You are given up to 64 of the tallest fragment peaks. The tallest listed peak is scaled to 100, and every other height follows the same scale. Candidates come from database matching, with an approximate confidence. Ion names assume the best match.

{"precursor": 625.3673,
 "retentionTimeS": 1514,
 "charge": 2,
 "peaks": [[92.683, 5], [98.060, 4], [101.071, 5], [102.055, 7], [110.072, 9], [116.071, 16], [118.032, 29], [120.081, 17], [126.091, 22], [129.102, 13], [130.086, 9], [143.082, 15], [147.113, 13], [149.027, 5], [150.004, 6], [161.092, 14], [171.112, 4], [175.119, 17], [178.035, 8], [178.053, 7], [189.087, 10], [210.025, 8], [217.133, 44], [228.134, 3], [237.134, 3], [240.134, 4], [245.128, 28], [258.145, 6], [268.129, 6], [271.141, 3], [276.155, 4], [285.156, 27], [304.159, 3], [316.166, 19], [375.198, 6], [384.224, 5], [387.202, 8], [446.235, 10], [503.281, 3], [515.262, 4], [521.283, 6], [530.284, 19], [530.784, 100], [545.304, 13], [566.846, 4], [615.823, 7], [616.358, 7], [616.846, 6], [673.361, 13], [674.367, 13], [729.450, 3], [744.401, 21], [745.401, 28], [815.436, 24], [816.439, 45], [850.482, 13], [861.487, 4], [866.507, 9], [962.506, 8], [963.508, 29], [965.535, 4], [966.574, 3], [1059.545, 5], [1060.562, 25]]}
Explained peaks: 147.113 [y1], 276.155 [y2], 503.281 [y4], 729.450 [y6], 866.507 [y7], 285.156 [b2], 384.224 [b3], 521.283 [b4], 861.487 [b7], 129.102 [y1-H2O], 130.086 [y1-NH3], 258.145 [y2-H2O], 268.129 [b2-NH3], 102.055 [imm. E], 110.072 [imm. H], 126.091 [imm. K(ac)-NH3]
Hits:
1) NK[Acetyl]VHIINLEK, outside chance, 35%
2) [Acetyl]-NKVHIINLEK, outside chance, 5%
Positional isomers that this scan does not fully resolve.

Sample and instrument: Sample details: method: data-dependent acquisition. Digestion: trypsin. Note that fragmentation was by HCD.